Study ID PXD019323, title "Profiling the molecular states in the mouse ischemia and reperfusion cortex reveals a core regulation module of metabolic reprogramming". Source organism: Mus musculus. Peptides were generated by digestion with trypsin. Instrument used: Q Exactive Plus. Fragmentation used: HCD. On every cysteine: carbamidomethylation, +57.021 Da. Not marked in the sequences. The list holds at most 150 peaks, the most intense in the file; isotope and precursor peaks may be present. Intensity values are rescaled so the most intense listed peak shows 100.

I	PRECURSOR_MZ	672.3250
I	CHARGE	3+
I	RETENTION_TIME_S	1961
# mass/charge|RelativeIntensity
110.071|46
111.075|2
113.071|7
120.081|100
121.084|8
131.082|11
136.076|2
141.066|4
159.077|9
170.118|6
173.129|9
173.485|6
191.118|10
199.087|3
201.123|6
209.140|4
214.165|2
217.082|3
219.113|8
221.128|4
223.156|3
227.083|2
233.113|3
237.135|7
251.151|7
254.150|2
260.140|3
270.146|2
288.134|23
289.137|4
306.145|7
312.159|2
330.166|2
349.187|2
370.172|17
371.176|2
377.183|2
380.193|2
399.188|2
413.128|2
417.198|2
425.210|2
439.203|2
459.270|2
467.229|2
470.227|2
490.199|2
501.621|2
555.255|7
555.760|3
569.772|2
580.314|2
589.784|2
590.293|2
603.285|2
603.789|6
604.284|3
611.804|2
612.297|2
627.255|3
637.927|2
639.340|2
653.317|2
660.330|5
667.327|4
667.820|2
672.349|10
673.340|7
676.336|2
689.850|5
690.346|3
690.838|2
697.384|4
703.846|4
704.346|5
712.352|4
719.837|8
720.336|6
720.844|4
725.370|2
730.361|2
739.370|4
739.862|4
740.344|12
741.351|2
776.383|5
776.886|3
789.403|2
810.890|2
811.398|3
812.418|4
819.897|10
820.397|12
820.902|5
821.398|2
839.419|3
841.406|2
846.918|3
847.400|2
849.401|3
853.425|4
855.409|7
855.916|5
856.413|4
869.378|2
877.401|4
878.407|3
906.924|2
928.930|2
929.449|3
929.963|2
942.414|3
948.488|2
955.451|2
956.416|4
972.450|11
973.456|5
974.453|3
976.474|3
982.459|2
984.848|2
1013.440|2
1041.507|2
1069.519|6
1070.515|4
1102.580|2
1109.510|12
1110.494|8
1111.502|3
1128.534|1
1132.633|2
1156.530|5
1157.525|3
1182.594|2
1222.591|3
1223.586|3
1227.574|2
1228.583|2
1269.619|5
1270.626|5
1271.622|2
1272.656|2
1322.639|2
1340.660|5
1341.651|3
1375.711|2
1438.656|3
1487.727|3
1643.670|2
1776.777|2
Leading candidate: GTFASLSELHCDK(+86.04)LHVD
Conf.: 0.90
Elemental formula: C87H135N23O30S
Cleavages seen: 13 of 16
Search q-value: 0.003
Neutral mass: 2013.953 Da
Specificity: one end was not made by the enzyme
Residues the ladder does not order: S7-E8, K13-L14, V16-D17
Ion assignments: 120.081 [F immonium], 110.071 [H immonium], 288.134 [b3-H2O], 370.172 [y3], 820.397 [y13++ iso1], 1109.510 [y8], 131.082 [a2], 972.450 [y7], 191.118 [int FA-CO], 819.897 [y13++], 159.077 [b2], 173.129 [int SL-CO], 219.113 [int FA], 121.084 [F immonium iso1], 719.837 [y11++], 237.135 [int HV], 251.151 [int LH], 555.255 [y8++], 855.409 [y14++], 306.145 [b3], 720.336 [y11++ iso1], 201.123 [int SL], 820.902 [y13++ iso2], 973.456 [y7 iso1], 776.383 [y12++], 855.916 [y14++ iso1], 667.327 [y10-H2O++], 141.066 [b2-H2O], 289.137 [b3-H2O iso1], 209.140 [int HV-CO], 697.384 [y5], 856.413 [y14++ iso2], 720.844 [y11++ iso2], 812.418 [y6], 627.255 [int HCDK(+86.04)], 811.398 [y13-H2O++ iso1], 555.760 [y8++ iso1], 217.082 [int SE], 1222.591 [y9], 223.156 [int LH-CO], 974.453 [y7 iso2], 776.886 [y12++ iso1], 233.113 [y2], 1438.656 [y11], 1223.586 [y9 iso1], 377.183 [b4], 111.075 [H immonium iso1], 490.199 [int CDK(+86.04)], 467.229 [int SELH], 821.398 [y13++ iso3], 330.166 [int DK(+86.04)], 603.285 [y9-NH3++], 371.176 [y3 iso1], 667.820 [y10-NH3++], 653.317 [y16+++], 810.890 [y13-H2O++], 580.314 [int DK(+86.04)LH], 928.930 [y15++], 611.804 [y9++], 417.198 [int SLSE], 349.187 [a4], 413.128 [int HCD], 380.193 [int ELH]